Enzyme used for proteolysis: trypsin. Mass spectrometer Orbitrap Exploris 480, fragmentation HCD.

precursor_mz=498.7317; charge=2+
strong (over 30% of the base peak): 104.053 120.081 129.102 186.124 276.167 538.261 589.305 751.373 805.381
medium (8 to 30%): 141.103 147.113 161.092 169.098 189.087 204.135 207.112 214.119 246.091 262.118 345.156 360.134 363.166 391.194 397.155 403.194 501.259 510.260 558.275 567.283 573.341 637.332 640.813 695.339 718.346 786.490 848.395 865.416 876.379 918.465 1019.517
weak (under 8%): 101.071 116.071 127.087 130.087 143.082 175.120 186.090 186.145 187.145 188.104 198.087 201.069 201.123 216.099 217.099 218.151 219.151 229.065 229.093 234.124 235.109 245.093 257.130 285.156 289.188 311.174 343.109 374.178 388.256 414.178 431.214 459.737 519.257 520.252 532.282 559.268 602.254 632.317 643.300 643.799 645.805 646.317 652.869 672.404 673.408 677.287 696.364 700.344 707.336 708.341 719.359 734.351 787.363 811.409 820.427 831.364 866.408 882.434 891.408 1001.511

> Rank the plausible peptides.
MNNVFDTR (0.99)

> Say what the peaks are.
175.120: y1, 276.167: y2, 391.194: y3, 538.261: y4, 637.332: y5, 751.373: y6, 865.416: y7, 246.091: b2, 360.134: b3, 520.252: y4-H2O, 734.351: y6-NH3, 848.395: y7-NH3, 229.065: b2-NH3, 343.109: b3-NH3, 104.053: M immonium, 120.081: F immonium
Probably co-isolated: NVFNTISEGGRDGK [z=3] - 147.113: y1, 204.135: y2, 214.119: b2, 532.282: y5, 589.305: y6, 718.346: y7, 805.381: y8, 918.465: y9, 1019.517: y10